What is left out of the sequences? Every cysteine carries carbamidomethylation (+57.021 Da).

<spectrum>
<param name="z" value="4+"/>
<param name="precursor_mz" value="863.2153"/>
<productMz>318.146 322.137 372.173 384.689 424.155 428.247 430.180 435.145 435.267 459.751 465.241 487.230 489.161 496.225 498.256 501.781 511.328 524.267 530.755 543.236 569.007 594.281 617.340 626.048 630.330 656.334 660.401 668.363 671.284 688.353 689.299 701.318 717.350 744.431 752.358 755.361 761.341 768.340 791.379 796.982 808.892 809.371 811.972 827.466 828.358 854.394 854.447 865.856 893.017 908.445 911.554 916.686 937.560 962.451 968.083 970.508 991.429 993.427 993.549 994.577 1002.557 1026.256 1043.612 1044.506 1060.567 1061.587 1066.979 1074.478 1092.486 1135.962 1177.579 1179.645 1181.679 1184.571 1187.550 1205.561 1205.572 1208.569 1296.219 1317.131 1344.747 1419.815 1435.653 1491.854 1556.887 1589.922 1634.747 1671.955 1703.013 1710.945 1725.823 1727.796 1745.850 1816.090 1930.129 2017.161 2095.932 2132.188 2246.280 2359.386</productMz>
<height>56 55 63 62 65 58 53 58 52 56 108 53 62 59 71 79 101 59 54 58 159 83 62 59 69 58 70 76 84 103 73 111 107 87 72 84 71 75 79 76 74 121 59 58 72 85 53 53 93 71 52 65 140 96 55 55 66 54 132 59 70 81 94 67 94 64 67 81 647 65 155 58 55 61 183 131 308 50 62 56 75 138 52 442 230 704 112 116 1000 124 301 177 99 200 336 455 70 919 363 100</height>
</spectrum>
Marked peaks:
  496.225 b8++
  594.281 b10-H2O++
  717.350 b12++
  828.358 b7+
  991.429 b8+
  1074.478 b9-H2O+
  1092.486 b9+
  1177.579 a10+
  1187.550 b10-H2O+
  1205.561 b10+
  1419.815 y12+
  1589.922 y14+
  1634.747 b15+
  1703.013 y15+
  1816.090 y16+
  1930.129 y18+
  2017.161 y19+
  2132.188 y20+
Peptide call: MLEGPHYYTILDSGGIIVAIEHSNRPINVIK (good)
Modifications: none; Theoretical neutral mass: 3448.8177 Da; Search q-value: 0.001; Protein: Sortilin (Sort1, Q6PHU5); Precursor neutral mass: 3448.832 Da; Order not fixed by the main ion series: M1-Y7, V18-A19, I20-K31

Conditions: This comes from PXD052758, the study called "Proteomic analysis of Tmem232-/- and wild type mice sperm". Source species: Mus musculus. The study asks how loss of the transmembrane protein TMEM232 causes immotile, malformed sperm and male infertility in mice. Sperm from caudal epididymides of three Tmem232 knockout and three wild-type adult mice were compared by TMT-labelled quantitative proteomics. Proteolysis: trypsin. The experiment used timsTOF Pro as its mass spectrometer. Where isotope peaks gave a fragment's charge, it was converted to its singly charged m/z.